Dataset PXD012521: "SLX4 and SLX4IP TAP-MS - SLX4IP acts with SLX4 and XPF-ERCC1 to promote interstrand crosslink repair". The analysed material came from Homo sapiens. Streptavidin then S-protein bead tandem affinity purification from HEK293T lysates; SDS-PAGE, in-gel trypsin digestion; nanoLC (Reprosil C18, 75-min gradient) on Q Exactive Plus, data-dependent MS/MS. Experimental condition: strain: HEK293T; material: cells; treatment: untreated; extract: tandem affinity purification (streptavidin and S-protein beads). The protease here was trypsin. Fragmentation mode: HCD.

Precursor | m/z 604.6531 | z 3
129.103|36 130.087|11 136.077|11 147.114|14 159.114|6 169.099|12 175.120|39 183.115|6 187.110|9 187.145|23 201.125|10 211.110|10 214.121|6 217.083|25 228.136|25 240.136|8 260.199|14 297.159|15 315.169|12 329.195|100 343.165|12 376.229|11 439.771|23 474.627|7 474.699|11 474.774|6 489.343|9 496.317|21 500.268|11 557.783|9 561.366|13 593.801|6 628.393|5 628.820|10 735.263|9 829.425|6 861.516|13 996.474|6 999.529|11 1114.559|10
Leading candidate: LNSVAAAAN[Deamidated]GLGAEKDPGR, strong
PTMs: deamidation on N9
Molecular formula: C75H126N24O28
Theoretical neutral mass: 1810.9173 Da
Explained intensity: 50%
Bond coverage: 8 of 18
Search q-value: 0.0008
Protein's organism: Homo sapiens
Precursor neutral mass: 1810.937 Da
Explained peaks:
159.114	int SV-CO
169.099	int SV-H2O
175.120	y1+
187.110	int SV
211.110	b2-NH3+
214.121	int AAA
228.136	b2+
297.159	b3-H2O+
315.169	b3+
329.195	y3+
343.165	int N[Deamidated]GLG
500.268	y10++
557.783	y11++
628.820	y13++
829.425	y8+
999.529	y10+
1114.559	y11+